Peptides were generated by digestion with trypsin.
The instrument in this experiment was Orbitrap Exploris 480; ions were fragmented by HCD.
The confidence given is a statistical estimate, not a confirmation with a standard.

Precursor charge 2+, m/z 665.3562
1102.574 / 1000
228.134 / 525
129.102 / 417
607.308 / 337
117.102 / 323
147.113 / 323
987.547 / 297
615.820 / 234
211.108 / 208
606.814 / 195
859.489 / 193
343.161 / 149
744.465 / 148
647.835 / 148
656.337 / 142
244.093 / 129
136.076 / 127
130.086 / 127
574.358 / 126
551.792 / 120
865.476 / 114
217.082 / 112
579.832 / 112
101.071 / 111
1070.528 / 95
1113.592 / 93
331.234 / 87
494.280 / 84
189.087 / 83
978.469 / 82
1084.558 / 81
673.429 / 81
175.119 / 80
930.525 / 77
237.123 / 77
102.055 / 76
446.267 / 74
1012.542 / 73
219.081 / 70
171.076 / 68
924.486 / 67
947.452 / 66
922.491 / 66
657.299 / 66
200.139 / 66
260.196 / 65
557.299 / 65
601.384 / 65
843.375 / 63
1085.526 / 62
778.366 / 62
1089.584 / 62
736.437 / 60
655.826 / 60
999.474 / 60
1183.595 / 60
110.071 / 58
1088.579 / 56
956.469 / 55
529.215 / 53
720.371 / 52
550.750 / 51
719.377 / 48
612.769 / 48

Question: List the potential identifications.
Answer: VQDGADAVKDALK
Posterior probability: 99%

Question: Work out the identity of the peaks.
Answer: y1 147.113; y2 260.196; y3 331.234; y5 574.358; y6 673.429; y7 744.465; y8 859.489; y9 930.525; y10 987.547; y10 2+ 494.280; y11 1102.574; y11 2+ 551.792; y12 2+ 615.820; b2 228.134; b3 343.161; b10 999.474; b12 1183.595; y1-H2O 129.102; y1-NH3 130.086; y11-H2O 1084.558; y12-H2O 2+ 606.814; y12-NH3 2+ 607.308; b2-NH3 211.108; a2 200.139; internal QD 244.093; imm. Q 101.071
Likely interfering peptide: SETFEINAYKK (2+), giving b2 217.082; y6 736.437; y7 865.476; y8 1012.542; y9 1113.592